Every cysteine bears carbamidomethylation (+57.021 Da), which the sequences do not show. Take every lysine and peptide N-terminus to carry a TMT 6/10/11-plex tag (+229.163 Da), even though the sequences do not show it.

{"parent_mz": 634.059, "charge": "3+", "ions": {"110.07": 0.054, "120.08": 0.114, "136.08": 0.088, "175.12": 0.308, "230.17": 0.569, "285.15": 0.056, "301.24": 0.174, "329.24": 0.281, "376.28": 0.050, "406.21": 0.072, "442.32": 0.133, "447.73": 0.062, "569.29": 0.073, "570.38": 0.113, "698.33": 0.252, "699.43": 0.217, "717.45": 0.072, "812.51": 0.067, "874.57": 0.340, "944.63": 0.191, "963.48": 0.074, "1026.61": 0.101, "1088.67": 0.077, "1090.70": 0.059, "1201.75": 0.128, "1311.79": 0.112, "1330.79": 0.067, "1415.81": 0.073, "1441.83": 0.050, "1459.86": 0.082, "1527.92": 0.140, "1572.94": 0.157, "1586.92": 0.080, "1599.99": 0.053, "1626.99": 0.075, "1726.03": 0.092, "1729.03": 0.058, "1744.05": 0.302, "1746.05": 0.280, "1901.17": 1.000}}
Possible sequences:
#1 VIQEIVDKSGVVR 0.99
PTMs: only the fixed ones | Chemical formula: C79[13C]8H152N20[15N]2O24 | Monoisotopic mass: 1899.1559 Da | Explained intensity: 45% | Bonds covered: 9 of 12
Explained peaks:
mz,ion
175.12,y1
874.57,y6
1088.67,y8
1201.75,y9
1330.79,y10
329.24,b1
442.32,b2
570.38,b3
699.43,b4
812.51,b5
1026.61,b7
1527.92,b10
1626.99,b11
1441.83,y11-NH3
301.24,a1
230.17,whole tag

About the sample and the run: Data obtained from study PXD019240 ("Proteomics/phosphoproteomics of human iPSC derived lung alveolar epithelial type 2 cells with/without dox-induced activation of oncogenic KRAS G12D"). In terms of species, the sample is from Homo sapiens. Conditions of this sample: strain: iPSC line with NKX2-1 GFP and SFTPC tdTomato reporters; material: iPSC-derived alveolar epithelial type 2 cells; genotype: doxycycline-inducible KRAS G12D in AAVS1; extract: whole proteome; tmt mix: doxycycline vs vehicle. Enzyme: trypsin. Recorded on Q Exactive HF-X. Multiply charged fragments may be listed at their singly charged m/z, since the data were charge-deconvoluted.